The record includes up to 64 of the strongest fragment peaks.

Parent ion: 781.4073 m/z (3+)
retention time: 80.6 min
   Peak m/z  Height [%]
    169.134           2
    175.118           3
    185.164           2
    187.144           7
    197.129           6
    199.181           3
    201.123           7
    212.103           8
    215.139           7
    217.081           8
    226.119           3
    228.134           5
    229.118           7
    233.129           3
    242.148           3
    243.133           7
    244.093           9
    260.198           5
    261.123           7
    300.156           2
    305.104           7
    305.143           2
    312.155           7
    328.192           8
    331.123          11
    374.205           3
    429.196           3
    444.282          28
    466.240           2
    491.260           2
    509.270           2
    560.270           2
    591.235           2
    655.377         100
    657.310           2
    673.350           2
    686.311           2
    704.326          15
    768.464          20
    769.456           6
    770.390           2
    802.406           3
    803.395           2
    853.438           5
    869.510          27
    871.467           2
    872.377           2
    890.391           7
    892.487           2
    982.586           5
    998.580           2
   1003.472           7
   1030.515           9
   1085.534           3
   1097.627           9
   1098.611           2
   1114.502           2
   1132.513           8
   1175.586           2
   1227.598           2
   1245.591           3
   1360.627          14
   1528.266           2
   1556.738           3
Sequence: GGESPYLGEIELDLTLPNPSLK 0.99
PTMs: none
Formula: C105H168N24O36
Mass error: -2.2 ppm
Bond coverage: 14 of 21
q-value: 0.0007
Observed mass: 2341.200 Da
Order taken from the database: G1-E3, P5-Y6, G8-E9, P17-N18, P19-S20, L21-K22
Fragment ions:
  260.198 y2+
  444.282 y4+
  655.377 y6+
  328.192 y6++
  768.464 y7+
  869.510 y8+
  982.586 y9+
  1097.627 y10+
  244.093 b3+
  331.123 b4+
  591.235 b6+
  704.326 b7+
  890.391 b9+
  1003.472 b10+
  1132.513 b11+
  1245.591 b12+
  1360.627 b13+
  686.311 b7-H2O+
  872.377 b9-H2O+
  1114.502 b11-H2O+
  1227.598 b12-H2O+
  1556.738 b15-H2O+
  187.144 int. LT-CO
  197.129 int. LT-H2O
  201.123 int. SL
  212.103 int. PN
  215.139 int. LT
  217.081 int. ES
  229.118 int. LD
  233.129 int. PY-CO
  243.133 int. EI
  261.123 int. PY
  300.156 int. LGE
  374.205 int. PYL
  429.196 int. GEIE
  509.270 int. PNPSL
  560.270 int. PYLGE

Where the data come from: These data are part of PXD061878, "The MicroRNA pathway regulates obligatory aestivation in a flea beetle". The sample was obtained from Psylliodes chrysocephalus. Recorded for this sample: material: whole body, adult females (pool of 4). The protease used was trypsin. MS2 spectra: HCD, acquired on Q Exactive.